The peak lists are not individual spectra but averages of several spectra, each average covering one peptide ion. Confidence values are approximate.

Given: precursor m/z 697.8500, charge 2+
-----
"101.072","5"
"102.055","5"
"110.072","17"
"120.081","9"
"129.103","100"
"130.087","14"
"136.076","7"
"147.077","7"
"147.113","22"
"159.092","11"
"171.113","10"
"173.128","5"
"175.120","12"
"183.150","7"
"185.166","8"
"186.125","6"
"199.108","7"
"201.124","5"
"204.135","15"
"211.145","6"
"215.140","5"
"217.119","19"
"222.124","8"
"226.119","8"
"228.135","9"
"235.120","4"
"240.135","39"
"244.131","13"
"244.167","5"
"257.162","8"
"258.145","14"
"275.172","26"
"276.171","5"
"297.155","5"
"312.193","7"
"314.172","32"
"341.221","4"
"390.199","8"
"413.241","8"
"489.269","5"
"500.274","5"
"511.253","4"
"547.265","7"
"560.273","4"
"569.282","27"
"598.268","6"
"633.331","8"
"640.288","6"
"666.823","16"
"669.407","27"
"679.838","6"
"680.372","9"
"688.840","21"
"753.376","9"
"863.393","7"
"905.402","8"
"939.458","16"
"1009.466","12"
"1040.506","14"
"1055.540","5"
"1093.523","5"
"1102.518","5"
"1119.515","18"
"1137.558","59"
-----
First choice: EKPTWLEVDAGK + a sodium ion in place of a proton (+21.982 Da) (site open)
Match confidence: 99%
Close rivals: none found
Protein's organism: Escherichia coli
Matched peaks: 102.055 a1, 129.103 y1-H2O, 130.087 y1-NH3, 147.113 y1, 159.092 immonium W, 171.113 internal-PT-CO, 186.125 y2-H2O, 199.108 internal-PT, 204.135 y2, 240.135 b2-H2O, 257.162 y3-H2O, 258.145 b2, 275.172 y3, 276.171 y3 isotope, 390.199 y4, 489.269 y5, 560.273 y10-H2O 2+, 569.282 y10 2+, 633.331 y11 2+, 640.288 y6, 688.840 parent-H2O 2+, 753.376 y7, 939.458 y8, 1040.506 y9, 1102.518 b9-H2O, 1137.558 y10

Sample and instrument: The sample was sourced from Escherichia coli. The peptide ions were fragmented by HCD.